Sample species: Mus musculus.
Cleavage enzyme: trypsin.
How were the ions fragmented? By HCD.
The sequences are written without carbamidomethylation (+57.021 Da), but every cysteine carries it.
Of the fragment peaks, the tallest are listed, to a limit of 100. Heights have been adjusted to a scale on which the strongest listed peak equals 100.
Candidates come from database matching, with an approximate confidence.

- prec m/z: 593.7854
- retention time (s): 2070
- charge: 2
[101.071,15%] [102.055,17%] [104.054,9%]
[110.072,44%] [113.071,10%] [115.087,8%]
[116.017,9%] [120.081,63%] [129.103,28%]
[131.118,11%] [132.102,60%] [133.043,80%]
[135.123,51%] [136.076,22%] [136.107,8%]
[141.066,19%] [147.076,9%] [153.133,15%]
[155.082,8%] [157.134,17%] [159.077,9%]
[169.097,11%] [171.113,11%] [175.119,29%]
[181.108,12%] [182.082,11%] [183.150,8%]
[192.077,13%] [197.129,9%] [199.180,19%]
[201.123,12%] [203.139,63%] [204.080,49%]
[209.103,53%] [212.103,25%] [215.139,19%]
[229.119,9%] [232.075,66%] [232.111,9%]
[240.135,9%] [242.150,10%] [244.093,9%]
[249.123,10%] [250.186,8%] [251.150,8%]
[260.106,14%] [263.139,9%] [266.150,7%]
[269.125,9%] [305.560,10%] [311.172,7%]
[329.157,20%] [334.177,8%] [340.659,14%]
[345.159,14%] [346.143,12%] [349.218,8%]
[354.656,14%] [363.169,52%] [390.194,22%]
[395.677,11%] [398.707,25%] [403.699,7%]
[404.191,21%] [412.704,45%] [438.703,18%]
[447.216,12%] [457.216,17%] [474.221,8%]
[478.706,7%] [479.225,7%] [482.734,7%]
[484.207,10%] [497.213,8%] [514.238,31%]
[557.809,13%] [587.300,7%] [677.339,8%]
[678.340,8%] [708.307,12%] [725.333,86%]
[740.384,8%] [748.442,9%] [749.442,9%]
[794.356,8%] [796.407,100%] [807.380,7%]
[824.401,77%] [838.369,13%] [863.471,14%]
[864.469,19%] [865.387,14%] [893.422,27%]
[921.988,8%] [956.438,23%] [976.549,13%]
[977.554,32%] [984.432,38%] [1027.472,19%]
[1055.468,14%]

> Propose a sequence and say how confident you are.
GRDQGPNVCAL (0.99)

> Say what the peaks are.
a8 796.407, b7 725.333, immonium C(cam) 133.043, b8 824.401, y2 203.139, y1 132.102, y3 363.169, b8 2+ 412.704, b9 984.432, b5 514.238, a9 956.438, b8-NH3 2+ 404.191, b3 329.157, a10 1027.472, b4 457.216, immonium Q 101.071, y3-H2O 345.159, b10 1055.468, b7-NH3 2+ 354.656, b7-NH3 708.307, b9-NH3 2+ 484.207, internal GPN 269.125, b5-NH3 497.213, b8-H2O 2+ 403.699, b8-NH3 807.380, internal PNV 311.172

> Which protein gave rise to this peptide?
Periostin (Postn, Q62009), residues 38 to 48.

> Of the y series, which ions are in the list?
y1, y2 and y3.

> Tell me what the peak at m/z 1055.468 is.
The annotation at m/z 1055.468 is b10, which stands for the first 10 residues (GRDQGPNVCA), charge 1+.